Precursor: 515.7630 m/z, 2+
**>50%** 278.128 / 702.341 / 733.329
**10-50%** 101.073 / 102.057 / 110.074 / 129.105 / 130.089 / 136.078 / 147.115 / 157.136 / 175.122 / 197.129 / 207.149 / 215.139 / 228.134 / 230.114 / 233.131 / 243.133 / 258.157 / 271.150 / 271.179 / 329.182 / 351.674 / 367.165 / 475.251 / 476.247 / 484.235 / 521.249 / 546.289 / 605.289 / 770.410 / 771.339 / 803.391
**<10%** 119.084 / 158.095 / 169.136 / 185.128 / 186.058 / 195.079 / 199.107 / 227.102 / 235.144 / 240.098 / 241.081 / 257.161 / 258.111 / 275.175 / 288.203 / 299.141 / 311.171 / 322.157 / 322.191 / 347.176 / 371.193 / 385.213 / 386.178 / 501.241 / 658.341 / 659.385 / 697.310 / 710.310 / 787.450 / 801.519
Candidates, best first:
#1 GGLTPEETAR (confidence 0.99)
Precursor mass error: +2.3 ppm | Share of listed intensity explained: 25% | From protein: Octanoyl-[acyl-carrier-protein]:protein N-octanoyltransferase LIPT2, mitochondrial (LIPT2, A6NK58) | Location: 63-72 | Organism: Homo sapiens | Precursor neutral mass: 1029.511 Da
Peak assignments:
702.341	y6
175.122	y1
228.134	b3
351.674	y6++
329.182	b4
605.289	y5
476.247	y4
803.391	y7
158.095	y1-NH3
311.171	b4-H2O

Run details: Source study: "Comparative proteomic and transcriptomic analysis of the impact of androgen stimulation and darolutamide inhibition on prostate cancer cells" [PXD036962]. This sample is of Homo sapiens origin. Sample details: strain: VCaP; material: prostate cancer cell line. enzyme=trypsin. Fragmentation by HCD; spectra measured on Q Exactive Plus.